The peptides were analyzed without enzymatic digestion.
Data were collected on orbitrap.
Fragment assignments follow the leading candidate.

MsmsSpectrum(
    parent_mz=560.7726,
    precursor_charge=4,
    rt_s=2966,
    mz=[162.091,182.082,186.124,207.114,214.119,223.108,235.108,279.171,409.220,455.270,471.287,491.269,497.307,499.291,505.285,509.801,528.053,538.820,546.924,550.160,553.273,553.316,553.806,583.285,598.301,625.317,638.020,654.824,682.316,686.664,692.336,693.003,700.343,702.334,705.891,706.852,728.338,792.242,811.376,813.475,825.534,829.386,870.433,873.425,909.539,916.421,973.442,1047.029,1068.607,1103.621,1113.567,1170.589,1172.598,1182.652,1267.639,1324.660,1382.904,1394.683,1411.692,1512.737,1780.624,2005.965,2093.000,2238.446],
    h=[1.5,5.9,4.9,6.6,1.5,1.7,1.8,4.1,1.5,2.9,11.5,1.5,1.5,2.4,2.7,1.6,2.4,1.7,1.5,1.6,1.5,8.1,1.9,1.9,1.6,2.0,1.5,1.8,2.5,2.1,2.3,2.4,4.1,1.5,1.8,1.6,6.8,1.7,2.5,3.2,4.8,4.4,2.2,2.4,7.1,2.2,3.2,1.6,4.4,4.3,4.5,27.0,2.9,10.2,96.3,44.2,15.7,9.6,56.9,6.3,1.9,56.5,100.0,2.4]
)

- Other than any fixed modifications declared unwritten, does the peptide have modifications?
  No reportable modification.

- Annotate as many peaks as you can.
    409.220 y3
  583.285 y5
  870.433 y8
  1113.567 y10
  1170.589 y11
  1267.639 y12
  1324.660 y13
  1411.692 y14
  1512.737 y15
  2005.965 y19
  2093.000 y20
  235.108 b2
  728.338 b6
  829.386 b7
  916.421 b8
  973.442 b9
  553.273 b16+++
  625.317 y12-H2O++
  811.376 b7-H2O
  207.114 a2
  700.343 a6

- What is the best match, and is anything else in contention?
  * FSSRSYTSGPGSRISSSSFSR (high)

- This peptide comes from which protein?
  Keratin, type II cytoskeletal 8 (KRT8, P05787), residues 20 to 40.

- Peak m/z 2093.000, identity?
  m/z 2093.000 is labelled y20, which refers to the last 20 residues (SSRSYTSGPGSRISSSSFSR), charge 1+.

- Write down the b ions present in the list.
  b2, b6, b7, b8, b9 and b16.